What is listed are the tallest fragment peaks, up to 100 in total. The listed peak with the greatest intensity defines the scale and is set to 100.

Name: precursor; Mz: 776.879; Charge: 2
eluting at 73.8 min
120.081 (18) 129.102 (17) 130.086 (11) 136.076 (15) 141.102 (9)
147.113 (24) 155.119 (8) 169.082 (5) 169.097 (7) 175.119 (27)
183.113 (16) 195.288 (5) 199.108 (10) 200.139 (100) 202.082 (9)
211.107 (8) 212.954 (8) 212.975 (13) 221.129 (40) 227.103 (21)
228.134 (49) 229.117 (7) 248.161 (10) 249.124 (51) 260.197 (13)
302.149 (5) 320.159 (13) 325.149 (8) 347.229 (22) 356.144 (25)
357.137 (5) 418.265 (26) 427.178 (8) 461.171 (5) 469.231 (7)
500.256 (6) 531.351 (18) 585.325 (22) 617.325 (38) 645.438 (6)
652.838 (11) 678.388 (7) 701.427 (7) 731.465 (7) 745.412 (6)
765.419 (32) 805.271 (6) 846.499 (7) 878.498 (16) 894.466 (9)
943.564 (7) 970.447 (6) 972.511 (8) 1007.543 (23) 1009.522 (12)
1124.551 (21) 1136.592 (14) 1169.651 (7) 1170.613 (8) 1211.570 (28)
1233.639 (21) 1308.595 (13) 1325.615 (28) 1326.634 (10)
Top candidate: NLNSDM(+31.99)DSILASLK
Reliability: 90%
Also possible: none
Mods: dioxidation on M6
Chemical formula: C63H109N17O26S
Share of listed intensity explained: 41%
Bonds covered: 11 of 13
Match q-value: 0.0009
Observed mass: 1551.743 Da
Peak labels:
- y1-H2O, 129.102
- y1-NH3, 130.086
- y1, 147.113
- a2, 200.139
- b2-NH3, 211.107
- b2, 228.134
- y2, 260.197
- b3-NH3, 325.149
- y3, 347.229
- y4, 418.265
- y5, 531.351
- y7, 731.465
- b7-NH3, 805.271
- y8, 846.499
- y9, 1009.522
- y10, 1124.551
- y11, 1211.570
- y12-NH3, 1308.595
- y12, 1325.615

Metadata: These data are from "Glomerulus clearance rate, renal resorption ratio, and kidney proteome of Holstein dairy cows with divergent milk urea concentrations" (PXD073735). The material is from Bos taurus. Conditions of this sample: strain: German Holstein; material: kidney cortex and medulla; medium: total mixed ration, 15% crude protein. Proteolysis was carried out with trypsin. What were the spectra measured on? Q Exactive HF.